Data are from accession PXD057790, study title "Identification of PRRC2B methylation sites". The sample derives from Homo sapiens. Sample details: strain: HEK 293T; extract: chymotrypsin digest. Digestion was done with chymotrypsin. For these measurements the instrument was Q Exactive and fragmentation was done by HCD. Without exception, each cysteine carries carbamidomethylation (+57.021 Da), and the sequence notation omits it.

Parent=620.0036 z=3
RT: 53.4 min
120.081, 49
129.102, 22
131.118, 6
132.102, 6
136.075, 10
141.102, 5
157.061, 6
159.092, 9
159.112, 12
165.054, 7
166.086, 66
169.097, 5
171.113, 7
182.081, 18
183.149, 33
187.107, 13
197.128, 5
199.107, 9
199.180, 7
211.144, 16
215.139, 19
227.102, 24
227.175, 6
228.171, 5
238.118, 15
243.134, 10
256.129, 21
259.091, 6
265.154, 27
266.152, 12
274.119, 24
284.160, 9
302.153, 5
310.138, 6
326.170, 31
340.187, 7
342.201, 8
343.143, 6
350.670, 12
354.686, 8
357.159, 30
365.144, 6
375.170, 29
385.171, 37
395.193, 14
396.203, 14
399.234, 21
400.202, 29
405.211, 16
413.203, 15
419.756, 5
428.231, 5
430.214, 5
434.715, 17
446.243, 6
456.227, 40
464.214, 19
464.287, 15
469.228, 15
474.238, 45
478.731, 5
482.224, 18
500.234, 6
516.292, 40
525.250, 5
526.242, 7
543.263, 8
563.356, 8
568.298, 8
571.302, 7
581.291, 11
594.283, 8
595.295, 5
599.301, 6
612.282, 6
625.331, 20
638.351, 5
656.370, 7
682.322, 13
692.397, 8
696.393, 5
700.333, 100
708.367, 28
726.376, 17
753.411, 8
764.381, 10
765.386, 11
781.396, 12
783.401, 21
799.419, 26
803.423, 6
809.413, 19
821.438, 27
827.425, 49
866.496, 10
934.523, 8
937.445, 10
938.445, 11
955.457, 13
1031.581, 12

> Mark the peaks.
166.086 is y1 +F, 464.287 is y4 +KGL, 563.356 is y5 +V, 692.397 is y6 +E, 821.438 is y7 +E, 934.523 is y8 +I, 1031.581 is y9 +P, 516.292 is y9^2, 399.234 is b3 +REI, 625.331 is b5 +PE, 726.376 is b6 +T, 827.425 is b7 +T, 803.423 is y7-H2O, 708.367 is b6-H2O, 354.686 is b6-H2O^2, 809.413 is b7-H2O, 405.211 is b7-H2O^2, 340.187 is internal EIP, 469.228 is internal EIPE, 568.298 is internal PIEEV, 696.393 is internal PIEEVK, 120.081 is Imm-F

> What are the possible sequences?
  REIPETTPIEEVKGLF: 99%

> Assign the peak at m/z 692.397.
Peak at m/z 692.397, assigned y6: the last 6 residues (EVKGLF), charge 1+.

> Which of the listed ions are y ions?
y1, y4, y5, y6, y7, y8 and y9.

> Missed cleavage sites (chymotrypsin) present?
After L15; 1 in total.

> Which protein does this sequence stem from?
La-related protein 4 (LARP4, Q71RC2), residues 204 to 219.